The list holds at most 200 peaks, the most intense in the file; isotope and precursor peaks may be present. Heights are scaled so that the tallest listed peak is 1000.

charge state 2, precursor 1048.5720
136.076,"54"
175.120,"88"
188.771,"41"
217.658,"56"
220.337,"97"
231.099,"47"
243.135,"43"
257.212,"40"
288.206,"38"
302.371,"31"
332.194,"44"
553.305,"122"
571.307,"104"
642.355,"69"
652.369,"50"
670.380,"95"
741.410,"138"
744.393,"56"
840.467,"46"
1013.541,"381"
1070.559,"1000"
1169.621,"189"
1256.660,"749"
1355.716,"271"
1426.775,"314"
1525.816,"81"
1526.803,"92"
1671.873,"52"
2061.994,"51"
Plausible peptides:
1) GVATEIVAVSVGPTAAQEQLR (almost certain, 99%)
Mods: none
Theoretical neutral mass: 2095.1273 Da
Precursor error: +1.0 ppm
Bond coverage: 10 of 20
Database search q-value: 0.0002
Assigned peaks: 1070.559 (y10), 1256.660 (y12), 1013.541 (y9), 1426.775 (y14), 1355.716 (y13), 1169.621 (y11), 741.410 (b8), 553.305 (b6-H2O), 571.307 (b6), 670.380 (b7), 175.120 (y1), 1525.816 (y15), 744.393 (y6), 652.369 (b7-H2O), 231.099 (internal-TE), 840.467 (b9), 243.135 (internal-EI), 288.206 (y2)

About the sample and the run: The protease used was trypsin. The instrument was Orbitrap Fusion. Fragment m/z values are singly charged equivalents where a charge could be assigned, and as recorded otherwise.